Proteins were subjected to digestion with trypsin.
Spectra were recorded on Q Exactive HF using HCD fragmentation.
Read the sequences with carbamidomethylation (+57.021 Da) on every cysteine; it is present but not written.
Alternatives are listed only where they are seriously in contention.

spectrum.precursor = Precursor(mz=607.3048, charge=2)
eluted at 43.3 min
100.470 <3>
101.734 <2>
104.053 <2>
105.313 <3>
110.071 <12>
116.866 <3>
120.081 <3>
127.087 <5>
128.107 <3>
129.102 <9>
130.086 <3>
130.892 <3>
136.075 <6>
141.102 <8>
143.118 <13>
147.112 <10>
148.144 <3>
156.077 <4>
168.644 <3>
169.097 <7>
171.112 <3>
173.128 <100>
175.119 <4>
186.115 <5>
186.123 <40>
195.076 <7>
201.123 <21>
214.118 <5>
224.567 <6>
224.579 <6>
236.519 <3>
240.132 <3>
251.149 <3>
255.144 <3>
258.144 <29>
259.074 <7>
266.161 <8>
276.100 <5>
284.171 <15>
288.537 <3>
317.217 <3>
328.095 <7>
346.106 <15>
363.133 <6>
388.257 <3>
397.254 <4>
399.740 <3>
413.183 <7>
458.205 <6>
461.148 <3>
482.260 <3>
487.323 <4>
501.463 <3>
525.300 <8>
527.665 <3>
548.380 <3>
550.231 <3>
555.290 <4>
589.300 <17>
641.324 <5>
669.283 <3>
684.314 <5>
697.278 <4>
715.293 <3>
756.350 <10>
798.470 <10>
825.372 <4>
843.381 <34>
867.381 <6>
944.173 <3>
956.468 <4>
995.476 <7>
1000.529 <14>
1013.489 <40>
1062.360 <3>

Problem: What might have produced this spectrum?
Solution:
1. SLGLSDEDLHK - confident, 99%

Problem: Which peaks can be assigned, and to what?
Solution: 173.128 -> a2+, 1013.489 -> y9+, 843.381 -> y7+, 258.144 -> b3+, 201.123 -> b2+, 284.171 -> y2+, 143.118 -> internal LG-CO, 110.071 -> imm. H, 147.112 -> y1+, 756.350 -> y6+, 129.102 -> y1-H2O+, 266.161 -> y2-H2O+, 995.476 -> y9-H2O+, 641.324 -> y5+, 684.314 -> b7-H2O+, 397.254 -> y3+, 825.372 -> y7-H2O+, 956.468 -> y8+, 171.112 -> internal LG, 240.132 -> b3-H2O+, 130.086 -> y1-NH3+, 251.149 -> internal LH

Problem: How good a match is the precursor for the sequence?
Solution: By calculation the m/z is 607.3066, which means an error of -3.0 ppm.